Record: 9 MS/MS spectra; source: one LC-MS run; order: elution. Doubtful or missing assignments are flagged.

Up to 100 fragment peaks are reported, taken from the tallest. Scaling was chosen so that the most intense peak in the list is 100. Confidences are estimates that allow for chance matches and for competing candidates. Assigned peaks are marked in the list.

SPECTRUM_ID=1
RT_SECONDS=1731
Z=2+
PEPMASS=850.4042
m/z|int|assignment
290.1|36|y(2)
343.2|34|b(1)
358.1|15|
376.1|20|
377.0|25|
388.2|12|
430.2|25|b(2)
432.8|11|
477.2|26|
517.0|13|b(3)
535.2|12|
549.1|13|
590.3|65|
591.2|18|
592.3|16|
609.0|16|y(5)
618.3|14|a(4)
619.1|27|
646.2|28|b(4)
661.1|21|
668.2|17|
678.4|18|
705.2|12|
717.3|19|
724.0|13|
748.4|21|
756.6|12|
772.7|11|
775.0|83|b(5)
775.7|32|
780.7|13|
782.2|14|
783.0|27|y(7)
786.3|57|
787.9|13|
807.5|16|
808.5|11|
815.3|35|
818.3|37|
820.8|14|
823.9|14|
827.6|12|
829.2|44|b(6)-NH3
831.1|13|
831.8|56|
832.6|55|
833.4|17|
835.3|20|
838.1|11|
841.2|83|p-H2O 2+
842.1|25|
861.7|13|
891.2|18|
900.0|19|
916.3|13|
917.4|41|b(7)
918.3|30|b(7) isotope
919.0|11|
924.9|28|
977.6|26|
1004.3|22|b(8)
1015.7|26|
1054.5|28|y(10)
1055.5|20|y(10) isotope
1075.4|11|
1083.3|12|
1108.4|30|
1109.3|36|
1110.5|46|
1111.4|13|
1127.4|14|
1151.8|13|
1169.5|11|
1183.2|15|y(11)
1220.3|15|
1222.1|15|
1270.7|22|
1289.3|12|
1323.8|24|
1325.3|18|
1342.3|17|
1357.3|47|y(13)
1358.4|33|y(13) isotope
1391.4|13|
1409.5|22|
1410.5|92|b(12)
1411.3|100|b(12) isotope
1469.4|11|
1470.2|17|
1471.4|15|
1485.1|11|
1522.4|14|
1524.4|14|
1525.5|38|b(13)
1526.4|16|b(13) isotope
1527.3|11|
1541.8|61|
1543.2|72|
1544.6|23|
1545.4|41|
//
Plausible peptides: {"(tmt)-LSSQ(deam)EAASSFGDDR": 0.98}
Protein: Propionyl-CoA carboxylase alpha chain, mitochondrial (PCCA, P05165)

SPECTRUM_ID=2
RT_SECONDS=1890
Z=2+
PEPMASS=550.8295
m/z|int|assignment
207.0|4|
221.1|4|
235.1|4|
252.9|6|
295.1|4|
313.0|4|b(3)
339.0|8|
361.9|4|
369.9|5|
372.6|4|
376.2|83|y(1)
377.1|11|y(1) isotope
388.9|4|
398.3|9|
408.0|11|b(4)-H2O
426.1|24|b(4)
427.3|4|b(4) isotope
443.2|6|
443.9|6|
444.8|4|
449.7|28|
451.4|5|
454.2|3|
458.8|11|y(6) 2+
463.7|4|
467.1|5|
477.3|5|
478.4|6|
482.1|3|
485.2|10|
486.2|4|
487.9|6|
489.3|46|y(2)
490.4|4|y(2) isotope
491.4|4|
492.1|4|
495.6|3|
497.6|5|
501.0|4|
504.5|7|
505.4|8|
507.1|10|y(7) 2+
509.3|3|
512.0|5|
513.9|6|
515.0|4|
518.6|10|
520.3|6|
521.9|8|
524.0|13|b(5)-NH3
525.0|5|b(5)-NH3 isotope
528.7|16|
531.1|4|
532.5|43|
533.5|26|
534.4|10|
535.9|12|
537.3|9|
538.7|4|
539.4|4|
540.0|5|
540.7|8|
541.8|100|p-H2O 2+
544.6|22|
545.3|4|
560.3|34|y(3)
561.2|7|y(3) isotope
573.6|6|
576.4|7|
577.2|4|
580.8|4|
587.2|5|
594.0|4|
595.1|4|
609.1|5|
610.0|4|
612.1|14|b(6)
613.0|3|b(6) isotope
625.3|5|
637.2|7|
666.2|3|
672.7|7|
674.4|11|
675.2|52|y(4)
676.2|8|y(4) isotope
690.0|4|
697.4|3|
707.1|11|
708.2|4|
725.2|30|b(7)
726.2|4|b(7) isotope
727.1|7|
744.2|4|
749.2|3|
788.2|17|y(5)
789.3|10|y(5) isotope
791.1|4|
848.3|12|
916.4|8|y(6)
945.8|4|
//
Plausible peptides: {"SPQLDALK(tmt)": 0.99}
Protein: Endoplasmic reticulum metallopeptidase 1 (ERMP1, Q7Z2K6)

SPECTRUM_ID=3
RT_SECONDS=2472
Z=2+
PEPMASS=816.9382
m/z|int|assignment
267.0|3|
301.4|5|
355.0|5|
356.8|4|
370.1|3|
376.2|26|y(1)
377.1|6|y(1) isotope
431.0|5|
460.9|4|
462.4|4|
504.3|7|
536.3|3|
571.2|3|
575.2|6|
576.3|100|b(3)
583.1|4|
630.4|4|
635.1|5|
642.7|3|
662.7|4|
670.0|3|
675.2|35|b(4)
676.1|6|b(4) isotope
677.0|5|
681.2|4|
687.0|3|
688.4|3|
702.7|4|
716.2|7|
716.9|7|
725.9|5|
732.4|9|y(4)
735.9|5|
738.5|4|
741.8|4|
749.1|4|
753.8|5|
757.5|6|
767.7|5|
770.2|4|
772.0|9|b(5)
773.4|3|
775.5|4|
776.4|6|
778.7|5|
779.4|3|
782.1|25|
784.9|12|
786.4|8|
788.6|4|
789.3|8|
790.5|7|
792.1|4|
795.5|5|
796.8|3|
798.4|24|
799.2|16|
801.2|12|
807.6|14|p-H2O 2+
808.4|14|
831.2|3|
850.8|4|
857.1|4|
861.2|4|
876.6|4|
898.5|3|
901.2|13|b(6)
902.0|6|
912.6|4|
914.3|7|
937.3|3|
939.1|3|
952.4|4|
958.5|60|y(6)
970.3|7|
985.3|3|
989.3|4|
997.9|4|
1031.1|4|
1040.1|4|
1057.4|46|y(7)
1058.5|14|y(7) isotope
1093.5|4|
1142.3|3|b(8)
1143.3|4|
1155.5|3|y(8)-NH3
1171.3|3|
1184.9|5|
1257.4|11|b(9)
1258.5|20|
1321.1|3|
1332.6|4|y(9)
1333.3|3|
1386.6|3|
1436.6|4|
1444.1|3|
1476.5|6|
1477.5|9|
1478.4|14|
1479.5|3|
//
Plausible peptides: {"(tmt)-AC(cam)DVPELQDK(tmt)": 0.99}
Protein: Ras GTPase-activating-like protein IQGAP1 (IQGAP1, P46940)

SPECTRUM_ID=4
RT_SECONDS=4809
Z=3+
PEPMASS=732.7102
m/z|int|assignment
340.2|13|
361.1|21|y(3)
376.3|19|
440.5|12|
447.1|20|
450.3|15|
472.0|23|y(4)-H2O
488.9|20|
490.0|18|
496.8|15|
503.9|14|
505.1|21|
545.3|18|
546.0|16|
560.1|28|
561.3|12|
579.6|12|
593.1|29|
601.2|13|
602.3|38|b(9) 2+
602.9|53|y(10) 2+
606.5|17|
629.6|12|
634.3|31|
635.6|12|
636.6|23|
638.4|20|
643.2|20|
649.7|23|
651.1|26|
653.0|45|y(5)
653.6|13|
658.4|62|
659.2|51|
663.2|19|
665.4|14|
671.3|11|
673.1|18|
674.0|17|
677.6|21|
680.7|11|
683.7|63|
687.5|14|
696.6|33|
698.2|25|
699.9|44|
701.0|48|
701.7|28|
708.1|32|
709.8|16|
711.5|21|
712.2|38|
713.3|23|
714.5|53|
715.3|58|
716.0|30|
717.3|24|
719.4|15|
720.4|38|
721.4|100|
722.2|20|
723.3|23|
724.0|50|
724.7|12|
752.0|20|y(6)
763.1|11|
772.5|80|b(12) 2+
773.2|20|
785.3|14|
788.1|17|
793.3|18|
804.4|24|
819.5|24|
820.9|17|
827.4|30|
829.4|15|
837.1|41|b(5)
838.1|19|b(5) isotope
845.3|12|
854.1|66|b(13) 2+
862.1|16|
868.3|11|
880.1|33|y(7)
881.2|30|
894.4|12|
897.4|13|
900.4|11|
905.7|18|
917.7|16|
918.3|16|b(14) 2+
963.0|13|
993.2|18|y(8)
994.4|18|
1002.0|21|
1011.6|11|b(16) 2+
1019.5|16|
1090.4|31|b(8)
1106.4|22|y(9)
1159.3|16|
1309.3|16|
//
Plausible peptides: {"(tmt)-YSDNQPGVLIQVYEGER": 0.99}

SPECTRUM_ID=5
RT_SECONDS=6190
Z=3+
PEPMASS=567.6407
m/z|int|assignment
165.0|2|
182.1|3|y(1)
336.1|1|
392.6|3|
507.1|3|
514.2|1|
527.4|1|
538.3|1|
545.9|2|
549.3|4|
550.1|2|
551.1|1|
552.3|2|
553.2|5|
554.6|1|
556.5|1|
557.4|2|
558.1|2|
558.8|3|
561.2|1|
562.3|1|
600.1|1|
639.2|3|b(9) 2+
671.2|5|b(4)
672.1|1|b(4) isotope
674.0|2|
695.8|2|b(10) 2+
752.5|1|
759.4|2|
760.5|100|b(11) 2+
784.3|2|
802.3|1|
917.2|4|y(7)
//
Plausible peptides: {"(tmt)-QLEAIDQLHLEY": 0.99}
Protein: Alpha-actinin-4 (ACTN4, O43707)

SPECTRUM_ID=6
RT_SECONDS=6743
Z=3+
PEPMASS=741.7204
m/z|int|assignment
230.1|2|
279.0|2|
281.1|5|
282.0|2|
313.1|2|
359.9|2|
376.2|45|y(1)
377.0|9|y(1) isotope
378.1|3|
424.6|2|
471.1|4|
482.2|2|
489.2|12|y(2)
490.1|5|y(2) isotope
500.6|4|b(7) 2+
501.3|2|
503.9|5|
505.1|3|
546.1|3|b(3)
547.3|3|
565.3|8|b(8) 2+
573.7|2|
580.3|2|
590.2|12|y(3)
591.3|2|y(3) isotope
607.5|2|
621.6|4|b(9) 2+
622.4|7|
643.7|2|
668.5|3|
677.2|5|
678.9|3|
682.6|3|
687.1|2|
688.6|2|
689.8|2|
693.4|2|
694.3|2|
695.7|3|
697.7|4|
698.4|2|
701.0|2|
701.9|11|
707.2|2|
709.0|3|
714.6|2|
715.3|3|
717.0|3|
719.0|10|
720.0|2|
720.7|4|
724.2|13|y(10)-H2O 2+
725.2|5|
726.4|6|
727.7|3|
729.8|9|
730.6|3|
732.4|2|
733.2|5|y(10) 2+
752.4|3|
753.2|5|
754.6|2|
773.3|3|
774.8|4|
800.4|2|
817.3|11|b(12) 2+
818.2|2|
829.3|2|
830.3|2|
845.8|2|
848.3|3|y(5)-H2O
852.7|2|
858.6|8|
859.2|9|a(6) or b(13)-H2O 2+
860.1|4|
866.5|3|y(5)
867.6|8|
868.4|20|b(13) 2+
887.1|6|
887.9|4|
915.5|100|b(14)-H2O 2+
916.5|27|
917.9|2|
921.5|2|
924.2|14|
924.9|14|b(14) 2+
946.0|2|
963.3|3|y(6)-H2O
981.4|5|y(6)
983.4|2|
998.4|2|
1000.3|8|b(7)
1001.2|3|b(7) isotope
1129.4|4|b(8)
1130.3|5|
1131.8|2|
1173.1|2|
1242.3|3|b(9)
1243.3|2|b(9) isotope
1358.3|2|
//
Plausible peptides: {"(tmt)-DSNPDEIEIDFETLK(tmt)": 0.99}
Protein: Bromodomain-containing protein 3 (BRD3, Q15059)

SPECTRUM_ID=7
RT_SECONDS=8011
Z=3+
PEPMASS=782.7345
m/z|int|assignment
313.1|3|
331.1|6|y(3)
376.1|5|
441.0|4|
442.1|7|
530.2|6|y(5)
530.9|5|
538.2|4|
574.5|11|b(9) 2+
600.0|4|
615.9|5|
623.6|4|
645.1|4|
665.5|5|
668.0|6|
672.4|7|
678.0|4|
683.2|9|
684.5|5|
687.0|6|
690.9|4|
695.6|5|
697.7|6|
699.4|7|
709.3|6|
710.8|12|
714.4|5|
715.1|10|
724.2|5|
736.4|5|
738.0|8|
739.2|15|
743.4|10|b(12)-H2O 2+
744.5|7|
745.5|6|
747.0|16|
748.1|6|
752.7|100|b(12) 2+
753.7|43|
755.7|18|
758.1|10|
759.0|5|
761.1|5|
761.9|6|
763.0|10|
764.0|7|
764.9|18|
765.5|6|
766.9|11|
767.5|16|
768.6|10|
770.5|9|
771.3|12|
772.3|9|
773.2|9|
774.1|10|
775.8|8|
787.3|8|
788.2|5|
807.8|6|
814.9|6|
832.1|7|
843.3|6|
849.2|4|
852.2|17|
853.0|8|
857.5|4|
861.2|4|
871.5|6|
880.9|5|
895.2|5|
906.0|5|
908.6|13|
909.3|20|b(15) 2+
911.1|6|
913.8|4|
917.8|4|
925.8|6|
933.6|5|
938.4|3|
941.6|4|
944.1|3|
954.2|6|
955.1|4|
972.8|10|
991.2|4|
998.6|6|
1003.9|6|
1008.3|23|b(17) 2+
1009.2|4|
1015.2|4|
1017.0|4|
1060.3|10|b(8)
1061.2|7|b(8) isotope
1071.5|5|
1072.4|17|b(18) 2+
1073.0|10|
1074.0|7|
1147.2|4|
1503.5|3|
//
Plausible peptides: {"(tmt)-LEGDSTDLSDQIAELQAQIA": 0.85}
Protein: Myosin-9 (MYH9, P35579)

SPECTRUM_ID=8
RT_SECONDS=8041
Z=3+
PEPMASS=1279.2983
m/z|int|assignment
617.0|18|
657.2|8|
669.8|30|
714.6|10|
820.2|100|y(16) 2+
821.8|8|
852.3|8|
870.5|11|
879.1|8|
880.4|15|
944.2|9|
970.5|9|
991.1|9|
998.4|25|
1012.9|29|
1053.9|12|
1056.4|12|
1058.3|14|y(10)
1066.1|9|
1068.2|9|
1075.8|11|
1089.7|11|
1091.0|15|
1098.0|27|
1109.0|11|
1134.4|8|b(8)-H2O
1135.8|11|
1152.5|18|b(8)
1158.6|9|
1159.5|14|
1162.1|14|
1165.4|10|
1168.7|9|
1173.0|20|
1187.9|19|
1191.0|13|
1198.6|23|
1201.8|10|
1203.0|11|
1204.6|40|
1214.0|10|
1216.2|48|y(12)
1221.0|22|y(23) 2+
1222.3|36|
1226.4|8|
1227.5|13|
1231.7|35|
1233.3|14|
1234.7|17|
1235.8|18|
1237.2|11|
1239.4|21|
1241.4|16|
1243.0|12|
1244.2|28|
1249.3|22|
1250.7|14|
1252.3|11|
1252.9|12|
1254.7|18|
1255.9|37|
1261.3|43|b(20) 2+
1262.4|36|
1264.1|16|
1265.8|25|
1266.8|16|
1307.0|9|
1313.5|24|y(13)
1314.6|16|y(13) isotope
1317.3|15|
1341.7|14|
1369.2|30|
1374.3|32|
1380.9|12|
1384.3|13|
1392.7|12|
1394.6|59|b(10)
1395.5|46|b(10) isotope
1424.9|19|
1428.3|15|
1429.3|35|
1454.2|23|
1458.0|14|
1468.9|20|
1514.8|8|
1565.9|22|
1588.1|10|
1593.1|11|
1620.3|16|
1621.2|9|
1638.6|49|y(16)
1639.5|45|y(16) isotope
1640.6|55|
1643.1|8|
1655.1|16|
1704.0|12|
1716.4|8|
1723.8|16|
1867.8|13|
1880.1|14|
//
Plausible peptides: {"(tmt)-LPEPEELDLEPENM(ox)ESVPLDPSASSSSLPLPDR picked at isotope +1": 0.55}

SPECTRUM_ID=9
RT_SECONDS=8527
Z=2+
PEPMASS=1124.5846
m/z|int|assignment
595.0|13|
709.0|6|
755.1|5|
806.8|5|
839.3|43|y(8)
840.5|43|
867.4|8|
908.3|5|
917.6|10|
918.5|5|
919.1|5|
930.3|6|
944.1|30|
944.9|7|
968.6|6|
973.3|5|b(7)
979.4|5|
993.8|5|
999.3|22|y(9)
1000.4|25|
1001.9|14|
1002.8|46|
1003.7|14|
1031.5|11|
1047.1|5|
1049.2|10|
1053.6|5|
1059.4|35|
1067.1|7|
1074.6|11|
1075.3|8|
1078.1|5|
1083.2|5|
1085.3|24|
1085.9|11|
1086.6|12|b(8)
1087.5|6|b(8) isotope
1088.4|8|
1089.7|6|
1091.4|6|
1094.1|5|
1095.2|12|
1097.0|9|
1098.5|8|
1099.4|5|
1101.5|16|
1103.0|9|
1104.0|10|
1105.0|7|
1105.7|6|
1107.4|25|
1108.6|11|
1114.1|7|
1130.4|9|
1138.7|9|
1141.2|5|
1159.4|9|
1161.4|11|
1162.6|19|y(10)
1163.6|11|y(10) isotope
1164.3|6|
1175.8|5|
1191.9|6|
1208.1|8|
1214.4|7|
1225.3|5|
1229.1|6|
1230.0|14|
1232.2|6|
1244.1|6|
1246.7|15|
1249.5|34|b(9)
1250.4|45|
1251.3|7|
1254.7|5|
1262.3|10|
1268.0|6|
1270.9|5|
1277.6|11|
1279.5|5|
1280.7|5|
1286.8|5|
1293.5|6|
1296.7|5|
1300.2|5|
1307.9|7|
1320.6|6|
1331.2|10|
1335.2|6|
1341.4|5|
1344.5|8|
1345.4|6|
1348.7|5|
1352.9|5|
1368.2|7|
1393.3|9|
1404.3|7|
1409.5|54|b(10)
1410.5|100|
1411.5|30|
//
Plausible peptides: {"(tmt)-EGILSDEIYC(cam)PPETAVLL": 0.45}

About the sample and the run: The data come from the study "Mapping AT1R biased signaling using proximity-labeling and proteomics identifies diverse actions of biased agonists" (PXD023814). The sample analysed here came from Homo sapiens. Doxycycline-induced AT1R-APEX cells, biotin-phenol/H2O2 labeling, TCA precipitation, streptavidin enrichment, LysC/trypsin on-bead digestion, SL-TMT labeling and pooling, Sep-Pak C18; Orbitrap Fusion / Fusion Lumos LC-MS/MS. Conditions of this sample: material: cells (streptavidin-enriched proximity-labeled proteins); genotype: doxycycline-inducible AT1R-APEX overexpression; extract: biotin-streptavidin enrichment; method: TMT multiplexed labeling, Orbitrap. Digestion: trypsin. Method used for fragmentation: CID. Expect fragment mass errors of up to 0.5 m/z.